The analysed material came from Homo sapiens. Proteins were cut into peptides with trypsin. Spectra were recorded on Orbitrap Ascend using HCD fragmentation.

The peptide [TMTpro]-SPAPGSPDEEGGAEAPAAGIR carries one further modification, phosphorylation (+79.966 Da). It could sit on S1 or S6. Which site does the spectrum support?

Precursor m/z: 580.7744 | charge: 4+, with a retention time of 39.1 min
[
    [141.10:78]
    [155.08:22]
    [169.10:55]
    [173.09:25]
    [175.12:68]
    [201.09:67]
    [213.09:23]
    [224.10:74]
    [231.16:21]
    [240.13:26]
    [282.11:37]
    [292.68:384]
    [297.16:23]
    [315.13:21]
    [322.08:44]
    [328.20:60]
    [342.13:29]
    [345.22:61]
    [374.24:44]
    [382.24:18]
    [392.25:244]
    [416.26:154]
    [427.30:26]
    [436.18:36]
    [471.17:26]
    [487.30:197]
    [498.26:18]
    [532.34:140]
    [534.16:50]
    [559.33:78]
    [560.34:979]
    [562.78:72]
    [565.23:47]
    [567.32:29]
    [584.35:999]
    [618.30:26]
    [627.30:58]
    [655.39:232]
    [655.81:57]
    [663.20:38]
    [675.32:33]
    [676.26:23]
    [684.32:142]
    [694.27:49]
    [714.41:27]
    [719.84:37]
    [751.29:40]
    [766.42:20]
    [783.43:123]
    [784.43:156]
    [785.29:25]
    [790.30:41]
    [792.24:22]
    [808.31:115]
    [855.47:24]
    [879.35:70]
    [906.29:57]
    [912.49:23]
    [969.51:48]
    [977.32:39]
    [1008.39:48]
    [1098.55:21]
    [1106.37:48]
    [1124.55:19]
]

The fragment evidence, b1 at 392.25, b3 at 560.34 and b5 at 714.41, agrees with S6 but not with S1. The location is S6: [TMTpro]-SPAPGS[Phospho]PDEEGGAEAPAAGIR.

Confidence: 0.99
Annotation:
mz,ion
584.35,y6
560.34,b3
292.68,y6(2+)
392.25,b1
655.39,y7
487.30,y5
784.43,y8
416.26,y4
532.34,a3
783.43,b6-98
141.10,internal PA-28
175.12,y1
201.09,internal AE
345.22,y3
328.20,y7(2+)
169.10,internal PA
534.16,internal PGS[Phospho]PD
969.51,y11
322.08,internal PGS[Phospho]
663.20,internal PGS[Phospho]PDE
342.13,internal PDE
567.32,y6-17
714.41,b5
471.17,internal PDEE
240.13,internal APA
173.09,internal AE-28
855.47,y9
213.09,internal PD
297.16,internal PAAG
912.49,y10
155.08,internal PG
315.13,internal EGGA
1098.55,y12
766.42,y8-18
1124.55,b9-98